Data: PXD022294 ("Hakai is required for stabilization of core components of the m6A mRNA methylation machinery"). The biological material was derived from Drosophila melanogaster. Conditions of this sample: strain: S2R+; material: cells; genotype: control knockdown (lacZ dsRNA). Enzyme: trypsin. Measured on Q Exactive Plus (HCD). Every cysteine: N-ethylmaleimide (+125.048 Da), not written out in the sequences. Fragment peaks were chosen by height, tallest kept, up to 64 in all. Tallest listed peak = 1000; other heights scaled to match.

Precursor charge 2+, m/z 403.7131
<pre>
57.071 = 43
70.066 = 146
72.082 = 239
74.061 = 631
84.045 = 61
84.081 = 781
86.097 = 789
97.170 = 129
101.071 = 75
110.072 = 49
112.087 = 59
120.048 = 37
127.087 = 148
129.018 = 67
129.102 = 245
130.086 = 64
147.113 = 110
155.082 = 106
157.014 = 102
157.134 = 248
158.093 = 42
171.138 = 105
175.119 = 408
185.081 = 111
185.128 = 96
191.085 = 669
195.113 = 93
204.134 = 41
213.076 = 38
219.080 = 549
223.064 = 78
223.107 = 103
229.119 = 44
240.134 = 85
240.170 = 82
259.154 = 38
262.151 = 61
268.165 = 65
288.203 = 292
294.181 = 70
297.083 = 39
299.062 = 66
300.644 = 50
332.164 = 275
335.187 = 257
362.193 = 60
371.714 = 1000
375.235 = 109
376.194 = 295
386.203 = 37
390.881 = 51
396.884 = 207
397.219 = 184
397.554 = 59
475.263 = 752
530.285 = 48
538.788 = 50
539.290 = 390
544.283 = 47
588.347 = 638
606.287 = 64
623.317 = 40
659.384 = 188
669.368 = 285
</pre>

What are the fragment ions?
175.119 y1, 262.151 y2, 376.194 y3, 475.263 y4, 588.347 y5, 659.384 y6, 219.080 b2, 332.164 b3, 158.093 y1-NH3, 155.082 b2-CH4SO, 268.165 b3-CH4SO, 120.048 a1, 191.085 a2, 371.714 precursor-CH4SO^2, 72.082 Imm-V, 86.097 Imm-L/I, 112.087 Imm-R-NH3

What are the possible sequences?
#1 M[Oxidation]ALVNSR 99%

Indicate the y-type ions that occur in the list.
y1, y2, y3, y4, y5 and y6.